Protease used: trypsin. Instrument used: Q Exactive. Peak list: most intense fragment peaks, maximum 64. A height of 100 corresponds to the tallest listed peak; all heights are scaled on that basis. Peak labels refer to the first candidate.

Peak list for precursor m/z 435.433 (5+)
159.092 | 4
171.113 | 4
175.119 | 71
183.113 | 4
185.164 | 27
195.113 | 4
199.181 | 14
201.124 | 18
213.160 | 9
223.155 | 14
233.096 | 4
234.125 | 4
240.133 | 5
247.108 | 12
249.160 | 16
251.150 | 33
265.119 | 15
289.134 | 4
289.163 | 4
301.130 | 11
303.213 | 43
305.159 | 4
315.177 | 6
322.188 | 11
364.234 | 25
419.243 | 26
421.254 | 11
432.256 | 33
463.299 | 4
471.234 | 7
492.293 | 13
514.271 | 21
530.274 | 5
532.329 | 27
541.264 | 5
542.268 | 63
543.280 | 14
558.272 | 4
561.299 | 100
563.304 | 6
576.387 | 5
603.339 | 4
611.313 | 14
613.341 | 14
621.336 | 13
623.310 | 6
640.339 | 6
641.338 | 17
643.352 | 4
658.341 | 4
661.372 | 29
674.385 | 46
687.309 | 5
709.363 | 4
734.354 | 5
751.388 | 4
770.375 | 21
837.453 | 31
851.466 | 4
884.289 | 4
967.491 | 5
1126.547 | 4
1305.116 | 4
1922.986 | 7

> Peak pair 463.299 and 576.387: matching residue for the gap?
A gap of 113.088 fits leucine or isoleucine (L/I), residue mass 113.084.

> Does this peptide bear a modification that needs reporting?
None to report.

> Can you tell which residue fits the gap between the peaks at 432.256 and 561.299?
The gap is 129.043, which matches glutamate (E), residue mass 129.043.

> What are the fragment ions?
175.12 is y(1); 185.16 is a(2); 213.16 is b(2); 303.21 is y(2); 364.23 is internal ILH; 432.26 is y(3); 463.30 is b(4); 561.30 is y(4); 576.39 is b(5); 674.39 is y(5); 837.45 is y(6)

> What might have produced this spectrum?
1) VILHLKEDQMEYIEEKR | very strong
Further peaks fit a co-eluting peptide: NREAAVELLMR [z=3] - 419.24 is y(3); 471.23 is b(4); 532.33 is y(4); 542.27 is b(5); 641.34 is b(6); 661.37 is y(5); 770.38 is b(7)